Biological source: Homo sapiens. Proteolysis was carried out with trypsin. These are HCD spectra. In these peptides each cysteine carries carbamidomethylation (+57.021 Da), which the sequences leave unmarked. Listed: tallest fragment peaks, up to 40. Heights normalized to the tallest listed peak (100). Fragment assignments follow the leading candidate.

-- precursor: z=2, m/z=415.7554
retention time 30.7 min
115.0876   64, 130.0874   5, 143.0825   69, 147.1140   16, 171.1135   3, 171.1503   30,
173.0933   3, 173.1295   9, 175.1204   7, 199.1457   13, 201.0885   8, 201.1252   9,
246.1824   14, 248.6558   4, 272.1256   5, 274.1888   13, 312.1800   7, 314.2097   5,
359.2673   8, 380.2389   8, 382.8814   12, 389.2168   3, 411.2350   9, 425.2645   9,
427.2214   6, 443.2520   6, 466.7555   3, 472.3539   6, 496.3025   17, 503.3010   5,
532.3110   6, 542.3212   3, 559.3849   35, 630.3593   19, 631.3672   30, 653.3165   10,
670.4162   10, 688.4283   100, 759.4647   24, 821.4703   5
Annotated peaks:
115.0876: a2
130.0874: y1-NH3
143.0825: b2
147.1140: y1
173.0933: internal AE-CO
173.1295: internal SL-CO
201.0885: internal AE
201.1252: internal SL
246.1824: y2
272.1256: b3
314.2097: internal SLL
359.2673: y3
380.2389: y7^2
443.2520: internal ESLL
472.3539: y4
559.3849: y5
670.4162: y6-H2O
688.4283: y6
759.4647: y7
Assignment: AAESLLVK
Confidence: confident
Runners-up: nothing close
Modifications: none
Formula: C37H67N9O12
Calculated mass: 829.4909 Da
Intensity explained: 65%
Cleavages seen: 7 of 7
Protein's organism: Homo sapiens
Observed mass: 829.496 Da
Order not fixed by the main ion series: none